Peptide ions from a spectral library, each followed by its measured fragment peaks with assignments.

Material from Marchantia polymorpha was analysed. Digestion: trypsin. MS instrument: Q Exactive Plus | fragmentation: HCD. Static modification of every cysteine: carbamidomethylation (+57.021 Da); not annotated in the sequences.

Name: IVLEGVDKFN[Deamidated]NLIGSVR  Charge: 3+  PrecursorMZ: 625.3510
101.07	61	?
102.06	62	imm. E
110.07	55	?
120.08	405	imm. F
129.10	329	GV-CO internal
130.07	61	?
136.08	270	?
143.12	63	IG-CO internal
147.11	127	?
157.10	57	GV internal
159.09	72	?
169.13	61	?
171.11	54	IG internal
175.12	140	y1
185.16	999	a2
187.07	124	EG internal
197.13	88	?
199.18	82	LI-CO internal
201.12	55	?
213.16	686	b2
215.14	161	LE-CO internal
226.12	188	?
227.17	66	LI internal
240.13	54	?
243.13	171	LE internal
244.13	139	DK internal
286.14	60	EGV internal
297.16	66	?
300.15	126	LEG internal
326.24	90	b3
331.20	106	?
371.23	52	LIGS internal
418.24	374	y4
426.73	64	?
514.26	85	?
529.95	54	?
531.33	198	y5
547.29	67	?
574.82	97	y10 2+
612.26	51	?
632.33	111	y11 2+
644.41	70	y6
681.87	60	y12 2+
696.36	56	?
710.38	434	y13 2+
758.45	257	y7
762.42	53	?
765.90	183	y14-H2O 2+
774.90	330	y14 2+
789.41	51	?
794.42	53	?
822.45	57	y15-H2O 2+
831.44	783	y15 2+
852.45	66	?
873.48	329	y8
880.98	160	y16 2+
904.44	68	?
915.39	80	?
920.44	99	?
1020.54	338	y9
1022.50	53	?
1033.52	80	?
1148.62	82	?
1263.66	69	y11
How sure: 95%